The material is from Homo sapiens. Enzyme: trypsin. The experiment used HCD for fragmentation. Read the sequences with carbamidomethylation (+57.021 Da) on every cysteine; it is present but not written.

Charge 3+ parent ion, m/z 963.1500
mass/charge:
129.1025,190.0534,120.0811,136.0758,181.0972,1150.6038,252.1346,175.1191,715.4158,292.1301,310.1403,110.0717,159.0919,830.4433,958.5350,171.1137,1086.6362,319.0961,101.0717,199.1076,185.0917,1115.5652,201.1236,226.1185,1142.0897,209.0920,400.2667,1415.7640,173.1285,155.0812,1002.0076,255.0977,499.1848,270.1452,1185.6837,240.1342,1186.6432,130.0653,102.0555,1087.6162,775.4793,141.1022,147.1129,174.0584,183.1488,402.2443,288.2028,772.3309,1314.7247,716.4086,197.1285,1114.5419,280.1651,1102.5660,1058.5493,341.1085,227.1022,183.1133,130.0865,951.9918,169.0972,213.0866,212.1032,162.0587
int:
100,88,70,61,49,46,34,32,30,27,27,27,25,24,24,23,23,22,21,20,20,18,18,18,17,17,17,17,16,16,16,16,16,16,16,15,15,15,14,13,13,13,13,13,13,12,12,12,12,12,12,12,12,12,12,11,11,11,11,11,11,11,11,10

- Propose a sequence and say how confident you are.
  [Acetyl]-M[Oxidation]EPTAPSLTEEDLTEVKKDALENLR
Match confidence: confident

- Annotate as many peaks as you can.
  immonium E 102.0555
a1 162.0587
y1 175.1191
b1 190.0534
int(PTA-H2O) 252.1346
b2-CH4SO 255.0977
int(PTA) 270.1452
y2 288.2028
b2 319.0961
y3 402.2443
b4-H2O 499.1848
y6 715.4158
b7 772.3309
y7 830.4433
y8 958.5350
y17++ 1002.0076
y18++ 1058.5493
y9 1086.6362
y20-NH3++ 1142.0897
y20++ 1150.6038
y10 1185.6837
y11 1314.7247
y12 1415.7640

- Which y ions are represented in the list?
  y1, y2, y3, y6, y7, y8, y9, y10, y11, y12, y17, y18 and y20.

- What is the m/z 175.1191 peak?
  The peak at m/z 175.1191 is assigned to y1, which represents the last residue (R), charge 1+.

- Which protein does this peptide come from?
  B-cell lymphoma/leukemia 10 (BCL10, O95999), residues 1 to 25.

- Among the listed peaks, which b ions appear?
  b1, b2 and b7.